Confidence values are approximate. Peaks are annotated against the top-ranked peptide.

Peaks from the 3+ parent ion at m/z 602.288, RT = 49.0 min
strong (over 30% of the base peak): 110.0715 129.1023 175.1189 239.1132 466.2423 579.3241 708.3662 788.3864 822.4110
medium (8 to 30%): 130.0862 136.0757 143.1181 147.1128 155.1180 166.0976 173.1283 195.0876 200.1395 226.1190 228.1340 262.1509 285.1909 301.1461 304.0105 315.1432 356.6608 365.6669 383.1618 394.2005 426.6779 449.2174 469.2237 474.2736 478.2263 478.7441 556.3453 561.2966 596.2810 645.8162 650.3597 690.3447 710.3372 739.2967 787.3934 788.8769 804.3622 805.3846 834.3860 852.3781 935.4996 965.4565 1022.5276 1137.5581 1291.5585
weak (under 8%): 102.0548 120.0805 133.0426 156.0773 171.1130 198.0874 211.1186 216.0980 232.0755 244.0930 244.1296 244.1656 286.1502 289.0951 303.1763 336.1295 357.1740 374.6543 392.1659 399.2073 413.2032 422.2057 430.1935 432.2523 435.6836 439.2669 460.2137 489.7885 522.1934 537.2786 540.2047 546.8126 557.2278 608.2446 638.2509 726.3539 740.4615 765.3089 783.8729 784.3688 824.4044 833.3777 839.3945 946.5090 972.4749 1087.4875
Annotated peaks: 175.12 -> y1 +R, 303.18 -> y2 +Q, 466.24 -> y3 +Y, 579.32 -> y4 +I, 708.37 -> y5 +E, 822.41 -> y6 +N, 935.50 -> y7 +I, 1022.53 -> y8 +S, 1137.56 -> y9 +D, 726.35 -> y12^2 +ADK, 783.87 -> y13^2 +N[Deamidated], 834.39 -> y14^2 +T, 239.11 -> b2 +HT, 540.20 -> b5 +N[Deamidated]AD, 392.17 -> b7^2 +KD, 435.68 -> b8^2 +S, 286.15 -> y2-NH3, 449.22 -> y3-NH3, 805.38 -> y6-NH3, 336.13 -> b3-H2O, 522.19 -> b5-H2O, 765.31 -> b7-H2O, 383.16 -> b7-H2O^2, 426.68 -> b8-H2O^2, 211.12 -> a2, 596.28 -> precursor-H2O^3, 200.14 -> internal-IN-CO, 216.10 -> internal-NE-CO, 228.13 -> internal-IN, 244.09 -> internal-NE, 244.13 -> internal-DK, 357.17 -> internal-INE, 430.19 -> internal-N[Deamidated]ADK, 102.05 -> immonium E, 110.07 -> immonium H, 136.08 -> immonium Y, 784.37 -> y13^2 isotope
Shortlist:
1. HTN[Deamidated]ADKDSINEIYQR, probability 99%
Mods: deamidation on N3
Elemental formula: C75H117N23O29
Monoisotopic mass: 1803.8388 Da
Protein's organism: Helicobacter cinaedi

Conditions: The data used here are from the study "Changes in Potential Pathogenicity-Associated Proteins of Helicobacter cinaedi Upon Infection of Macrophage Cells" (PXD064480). The sample was prepared from Helicobacter cinaedi CCUG 18818 = ATCC BAA-847. Recorded for this sample: strain: ATCC BAA-847. Protein digestion was performed with trypsin. These spectra were measured on Q Exactive HF.